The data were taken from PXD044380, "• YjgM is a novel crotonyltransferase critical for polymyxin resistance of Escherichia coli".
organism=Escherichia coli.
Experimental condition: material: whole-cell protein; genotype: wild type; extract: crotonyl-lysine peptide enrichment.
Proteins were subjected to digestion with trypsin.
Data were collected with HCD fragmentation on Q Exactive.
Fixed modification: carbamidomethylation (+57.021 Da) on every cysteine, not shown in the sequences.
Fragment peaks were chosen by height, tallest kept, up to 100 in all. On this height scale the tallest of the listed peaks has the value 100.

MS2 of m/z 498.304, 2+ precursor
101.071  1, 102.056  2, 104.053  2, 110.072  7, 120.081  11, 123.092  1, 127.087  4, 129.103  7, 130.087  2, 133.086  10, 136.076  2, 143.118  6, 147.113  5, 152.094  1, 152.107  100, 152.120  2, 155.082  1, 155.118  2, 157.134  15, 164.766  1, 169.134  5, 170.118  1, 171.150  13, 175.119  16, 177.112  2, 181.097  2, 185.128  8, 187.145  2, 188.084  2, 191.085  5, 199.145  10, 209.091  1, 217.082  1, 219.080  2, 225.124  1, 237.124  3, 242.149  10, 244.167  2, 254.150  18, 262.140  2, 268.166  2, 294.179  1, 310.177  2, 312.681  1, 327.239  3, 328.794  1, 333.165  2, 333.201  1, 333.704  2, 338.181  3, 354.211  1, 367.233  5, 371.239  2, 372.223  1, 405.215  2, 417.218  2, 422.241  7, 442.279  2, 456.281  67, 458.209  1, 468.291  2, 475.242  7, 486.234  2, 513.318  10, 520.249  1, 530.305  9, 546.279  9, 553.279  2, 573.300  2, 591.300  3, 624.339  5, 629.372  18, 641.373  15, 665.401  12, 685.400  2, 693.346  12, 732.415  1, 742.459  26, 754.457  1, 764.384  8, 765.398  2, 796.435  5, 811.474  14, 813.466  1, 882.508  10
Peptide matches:
  IAGIQAAK(+68.03)R (0.99)
Modifications: crotonylation on K8
Molecular formula: C44H78N14O12
Calculated monoisotopic mass: 994.5924 Da
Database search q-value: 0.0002
Source protein: Cyclic pyranopterin monophosphate synthase (moaC, P0A740)
Residues: 60-68
Taxon: Escherichia coli
Neutral mass: 994.593 Da
Fragment assignments: 101.071: imm(Q); 157.134: a2; 175.119: y1; 185.128: b2; 242.149: b3; 312.681: y5-17(2+); 354.211: y2-17; 371.239: y2; 442.279: y3; 513.318: y4; 624.339: y5-17; 641.373: y5; 754.457: y6; 811.474: y7; 882.508: y8